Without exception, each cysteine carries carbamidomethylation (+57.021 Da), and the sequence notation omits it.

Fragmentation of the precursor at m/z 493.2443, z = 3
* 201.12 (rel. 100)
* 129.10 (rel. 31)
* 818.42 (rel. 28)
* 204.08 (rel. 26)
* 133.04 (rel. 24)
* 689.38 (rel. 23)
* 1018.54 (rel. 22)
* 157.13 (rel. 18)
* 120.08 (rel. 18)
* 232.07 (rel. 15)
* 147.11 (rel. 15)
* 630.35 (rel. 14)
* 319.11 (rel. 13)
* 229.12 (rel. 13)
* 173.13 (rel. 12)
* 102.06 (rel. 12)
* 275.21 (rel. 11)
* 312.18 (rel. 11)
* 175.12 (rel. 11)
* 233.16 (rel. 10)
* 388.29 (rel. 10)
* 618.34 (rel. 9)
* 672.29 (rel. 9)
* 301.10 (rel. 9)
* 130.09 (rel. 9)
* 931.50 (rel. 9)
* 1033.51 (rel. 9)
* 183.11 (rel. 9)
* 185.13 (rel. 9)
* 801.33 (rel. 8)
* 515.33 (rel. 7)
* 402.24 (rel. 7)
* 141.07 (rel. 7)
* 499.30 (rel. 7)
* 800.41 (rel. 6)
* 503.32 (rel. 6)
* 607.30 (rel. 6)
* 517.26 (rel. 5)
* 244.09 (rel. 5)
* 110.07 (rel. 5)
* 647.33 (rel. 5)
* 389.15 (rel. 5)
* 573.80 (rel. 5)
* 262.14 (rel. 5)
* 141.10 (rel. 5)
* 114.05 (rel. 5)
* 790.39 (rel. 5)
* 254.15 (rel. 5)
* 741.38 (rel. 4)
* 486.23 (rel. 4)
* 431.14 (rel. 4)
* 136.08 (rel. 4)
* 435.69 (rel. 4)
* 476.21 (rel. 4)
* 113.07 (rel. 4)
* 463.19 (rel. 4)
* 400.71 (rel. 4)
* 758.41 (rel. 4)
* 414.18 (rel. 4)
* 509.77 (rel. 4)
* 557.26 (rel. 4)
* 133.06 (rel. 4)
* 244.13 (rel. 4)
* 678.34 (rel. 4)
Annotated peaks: no assignments
Assignment: unidentified

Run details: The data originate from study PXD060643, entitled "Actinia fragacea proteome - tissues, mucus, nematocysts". Taxonomy: Actinia fragacea. The sample: extract: SDT buffer protein extract, trypsin digest. Protein cleavage by trypsin. The instrument in this experiment was Q Exactive HF; ions were fragmented by HCD.